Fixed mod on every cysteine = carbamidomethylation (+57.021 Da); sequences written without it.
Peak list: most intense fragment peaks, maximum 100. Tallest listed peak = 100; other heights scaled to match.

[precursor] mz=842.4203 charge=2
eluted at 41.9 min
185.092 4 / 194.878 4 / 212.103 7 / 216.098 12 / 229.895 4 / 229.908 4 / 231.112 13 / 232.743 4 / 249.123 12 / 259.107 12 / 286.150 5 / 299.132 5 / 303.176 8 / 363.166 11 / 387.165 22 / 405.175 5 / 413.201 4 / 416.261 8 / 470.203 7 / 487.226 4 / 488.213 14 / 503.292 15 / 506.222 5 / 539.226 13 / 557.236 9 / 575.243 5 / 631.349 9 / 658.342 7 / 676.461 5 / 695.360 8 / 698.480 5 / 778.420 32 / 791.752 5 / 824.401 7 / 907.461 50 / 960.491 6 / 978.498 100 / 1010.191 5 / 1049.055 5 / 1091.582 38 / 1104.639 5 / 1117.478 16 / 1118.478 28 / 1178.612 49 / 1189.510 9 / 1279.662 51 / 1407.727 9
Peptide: EFQTSLAEFQSLQR
Est. probability: 0.99
Modified residues: none
Molecular formula: C74H114N20O25
Calculated mass: 1682.8264 Da
Precursor mass error: -0.2 ppm
Matched intensity: 73%
Backbone bonds with an ion: 11 of 13
Species: Chaetomium thermophilum
Ions assigned:
mz,ion
216.10,int. QS
249.12,a2
259.11,b2-H2O
286.15,y2-NH3
303.18,y2
363.17,int. FQS
387.17,b3-H2O
405.18,b3
416.26,y3
488.21,b4-H2O
503.29,y4
506.22,b4
575.24,b5-H2O
631.35,y5
695.36,y12-H2O²⁺
778.42,y6
907.46,y7
960.49,y8-H2O
978.50,y8
1091.58,y9
1178.61,y10
1279.66,y11
1407.73,y12

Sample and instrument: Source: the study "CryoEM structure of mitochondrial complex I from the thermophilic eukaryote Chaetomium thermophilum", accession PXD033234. The origin of the sample is Thermochaetoides thermophila. Sample details: material: purified mitochondrial complex I. The peptides result from digestion with trypsin. Instrument: Orbitrap Fusion Lumos (fragmentation by HCD).